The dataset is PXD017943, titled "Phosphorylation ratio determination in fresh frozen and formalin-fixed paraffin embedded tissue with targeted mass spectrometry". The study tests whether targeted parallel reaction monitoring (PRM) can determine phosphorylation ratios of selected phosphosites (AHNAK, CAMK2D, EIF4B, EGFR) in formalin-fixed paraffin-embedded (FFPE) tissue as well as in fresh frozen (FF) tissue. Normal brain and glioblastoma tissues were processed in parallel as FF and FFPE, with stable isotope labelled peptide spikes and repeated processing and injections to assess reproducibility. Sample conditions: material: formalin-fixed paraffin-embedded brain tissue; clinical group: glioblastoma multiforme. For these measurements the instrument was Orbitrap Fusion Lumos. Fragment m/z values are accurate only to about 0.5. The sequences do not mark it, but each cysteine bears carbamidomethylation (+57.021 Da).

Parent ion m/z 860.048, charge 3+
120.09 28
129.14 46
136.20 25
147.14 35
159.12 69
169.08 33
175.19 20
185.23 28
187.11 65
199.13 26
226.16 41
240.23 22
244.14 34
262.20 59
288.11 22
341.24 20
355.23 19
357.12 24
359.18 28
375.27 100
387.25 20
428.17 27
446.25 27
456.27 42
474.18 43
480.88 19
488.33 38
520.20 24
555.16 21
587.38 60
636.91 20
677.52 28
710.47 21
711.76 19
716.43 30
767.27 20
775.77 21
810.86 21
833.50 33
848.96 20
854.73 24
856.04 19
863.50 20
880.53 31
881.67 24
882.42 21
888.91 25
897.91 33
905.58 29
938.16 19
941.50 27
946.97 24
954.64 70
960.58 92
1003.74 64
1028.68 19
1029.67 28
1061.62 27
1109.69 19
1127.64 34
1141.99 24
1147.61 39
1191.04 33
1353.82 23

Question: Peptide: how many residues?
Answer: A total of 22 residues.

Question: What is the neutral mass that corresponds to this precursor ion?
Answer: Multiplying (m/z − 1.00728) by 3 gives a neutral mass of 2577.122 Da.

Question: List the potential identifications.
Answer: VSGDDVIEKDS[Phospho]PES[Phospho]PFEVIIDK, 99%

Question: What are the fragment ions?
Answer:
ion	m/z
y1	147.14
y2	262.20
y3	375.27
y4	488.33
y5	587.38
y6	716.43
y7	863.50
y8	960.58
y8++	480.88
y9	1127.64
y15++	946.97
y16++	1003.74
b2	187.11
b3	244.14
b4	359.18
b5	474.18
y1-H2O	129.14
y9-H3PO4	1029.67
y12-H3PO4++	711.76
y14-H3PO4++	833.50
y15-H3PO4++	897.91
y15-H2O++	938.16
y16-H3PO4++	954.64
y18-H3PO4++	1061.62
y20-H3PO4++	1147.61
y21-H3PO4++	1191.04
b2-H2O	169.08
b3-H2O	226.16
b4-H2O	341.24
a2	159.12
a5	446.25
y11++ or b13-H3PO4++	677.52
imm(F)	120.09

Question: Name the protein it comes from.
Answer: Reticulon-3 (RTN3, O95197), residues 233 to 254.

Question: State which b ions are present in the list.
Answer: b2, b3, b4 and b5.

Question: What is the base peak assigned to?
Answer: m/z 375.27 represents y3, namely the last 3 residues (IDK), charge 1+.